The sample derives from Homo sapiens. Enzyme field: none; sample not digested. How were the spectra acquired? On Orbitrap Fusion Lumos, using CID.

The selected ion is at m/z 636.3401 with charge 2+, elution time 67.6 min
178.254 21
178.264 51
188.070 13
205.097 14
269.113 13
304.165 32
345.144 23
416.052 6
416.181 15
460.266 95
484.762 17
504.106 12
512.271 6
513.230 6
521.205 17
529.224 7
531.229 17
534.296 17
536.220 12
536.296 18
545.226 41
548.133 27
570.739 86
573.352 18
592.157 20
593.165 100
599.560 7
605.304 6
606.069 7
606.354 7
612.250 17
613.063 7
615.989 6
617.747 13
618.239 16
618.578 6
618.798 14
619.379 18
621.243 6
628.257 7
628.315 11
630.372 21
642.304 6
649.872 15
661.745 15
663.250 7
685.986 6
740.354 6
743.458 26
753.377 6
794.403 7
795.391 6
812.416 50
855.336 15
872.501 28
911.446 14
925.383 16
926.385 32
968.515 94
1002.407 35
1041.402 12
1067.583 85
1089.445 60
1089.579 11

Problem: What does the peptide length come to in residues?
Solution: Peptide length = 11 residues.

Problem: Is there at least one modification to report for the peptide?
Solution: No, nothing to report.

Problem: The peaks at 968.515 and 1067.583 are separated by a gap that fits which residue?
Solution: The gap is 99.068, which matches valine (V), residue mass 99.068.

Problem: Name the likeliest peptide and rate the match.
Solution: GENVELGIRVW (0.99)

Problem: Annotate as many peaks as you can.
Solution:
m/z 205.10: y1
m/z 304.17: y2
m/z 460.27: y3
m/z 484.76: b9²⁺
m/z 529.22: b5
m/z 534.30: b10²⁺
m/z 573.35: y4
m/z 630.37: y5
m/z 642.30: b6
m/z 743.46: y6
m/z 794.40: b8-H2O
m/z 795.39: b8-NH3
m/z 812.42: b8
m/z 872.50: y7
m/z 968.52: b9
m/z 1067.58: b10

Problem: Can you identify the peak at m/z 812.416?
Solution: m/z 812.416 is assigned as b8, that is, the first 8 residues (GENVELGI), charge 1+.

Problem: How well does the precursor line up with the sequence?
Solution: Referenced to the computed m/z of 636.3408, the error is -1.1 ppm.

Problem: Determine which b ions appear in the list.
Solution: b5, b6, b8, b9 and b10.

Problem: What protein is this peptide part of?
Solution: Polypeptide N-acetylgalactosaminyltransferase 18 (GALNT18, Q6P9A2), residues 356 to 366.